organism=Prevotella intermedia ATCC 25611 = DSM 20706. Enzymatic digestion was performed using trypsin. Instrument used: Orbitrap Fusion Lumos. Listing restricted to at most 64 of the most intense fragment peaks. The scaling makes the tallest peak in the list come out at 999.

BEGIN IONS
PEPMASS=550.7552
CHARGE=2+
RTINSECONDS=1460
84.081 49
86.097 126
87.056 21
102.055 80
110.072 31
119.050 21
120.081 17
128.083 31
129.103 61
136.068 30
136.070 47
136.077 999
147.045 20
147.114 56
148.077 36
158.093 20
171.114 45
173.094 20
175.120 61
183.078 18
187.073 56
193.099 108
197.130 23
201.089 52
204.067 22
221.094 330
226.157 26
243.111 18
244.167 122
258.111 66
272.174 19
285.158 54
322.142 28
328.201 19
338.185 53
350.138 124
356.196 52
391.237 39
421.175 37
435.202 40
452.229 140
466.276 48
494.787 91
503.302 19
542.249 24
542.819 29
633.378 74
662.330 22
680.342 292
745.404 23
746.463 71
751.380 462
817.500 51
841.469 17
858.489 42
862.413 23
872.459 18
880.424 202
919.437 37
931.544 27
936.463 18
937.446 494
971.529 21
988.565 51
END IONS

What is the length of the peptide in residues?
Peptide length = 9 residues.

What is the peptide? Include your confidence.
YGEAEVNYR (confident, 99%)

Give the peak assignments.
{"136.077": "imm. Y", "937.446": "y8", "751.380": "y6", "221.094": "b2", "680.342": "y5", "880.424": "y7", "452.229": "y3", "350.138": "b3", "193.099": "a2", "102.055": "imm. E", "258.111": "GEA internal", "175.120": "y1", "187.073": "GE internal", "338.185": "y2", "201.089": "EA internal", "435.202": "y3-NH3", "421.175": "b4", "919.437": "y8-H2O", "322.142": "a3", "542.249": "p-NH3²⁺", "862.413": "y7-H2O", "662.330": "y5-H2O", "87.056": "imm. N", "173.094": "EA-CO internal", "158.093": "y1-NH3", "183.078": "EA-H2O internal"}

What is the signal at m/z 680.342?
The identity of the m/z 680.342 peak is y5: the last 5 residues (EVNYR), charge 1+.

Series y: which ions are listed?
y1, y2, y3, y5, y6, y7 and y8.